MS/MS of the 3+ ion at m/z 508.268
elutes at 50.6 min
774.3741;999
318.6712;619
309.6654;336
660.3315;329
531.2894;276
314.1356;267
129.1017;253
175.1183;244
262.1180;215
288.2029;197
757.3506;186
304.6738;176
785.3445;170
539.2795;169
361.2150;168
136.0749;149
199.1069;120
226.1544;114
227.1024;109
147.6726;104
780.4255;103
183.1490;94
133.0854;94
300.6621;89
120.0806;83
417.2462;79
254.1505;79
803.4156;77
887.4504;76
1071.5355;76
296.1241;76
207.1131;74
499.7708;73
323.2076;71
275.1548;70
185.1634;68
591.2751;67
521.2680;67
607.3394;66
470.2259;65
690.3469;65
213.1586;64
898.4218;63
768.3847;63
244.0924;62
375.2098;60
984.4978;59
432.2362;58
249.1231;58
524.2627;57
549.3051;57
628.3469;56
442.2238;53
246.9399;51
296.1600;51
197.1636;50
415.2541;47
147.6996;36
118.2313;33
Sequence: PKPESPINENEIR
Conf.: secure
Mods: none | Elemental formula: C65H107N19O23 | Intensity explained: 60% | Bonds covered: 11 of 12 | Measured neutral mass: 1521.782 Da | Order taken from the database: P1-K2
Marked peaks: y1 175.1183; int PE-CO 199.1069; b2 226.1544; int PE 227.1024; int NE 244.0924; y2 288.2029; int PES-H2O 296.1241; b6-H2O²⁺ 309.6654; int PES 314.1356; b6²⁺ 318.6712; b3 323.2076; b7²⁺ 375.2098; y3 417.2462; b8²⁺ 432.2362; b5-H2O 521.2680; y4 531.2894; b5 539.2795; y5 660.3315; y6-NH3 757.3506; y6 774.3741; y7 887.4504; y8 984.4978; y9 1071.5355

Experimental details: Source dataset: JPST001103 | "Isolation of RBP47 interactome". The sample was prepared from Arabidopsis thaliana. Sample conditions: material: leaf; extract: anti-GFP immunoprecipitate, on-bead tryptic digest. Proteins were proteolysed with trypsin. Mass spectrometer: LTQ Orbitrap.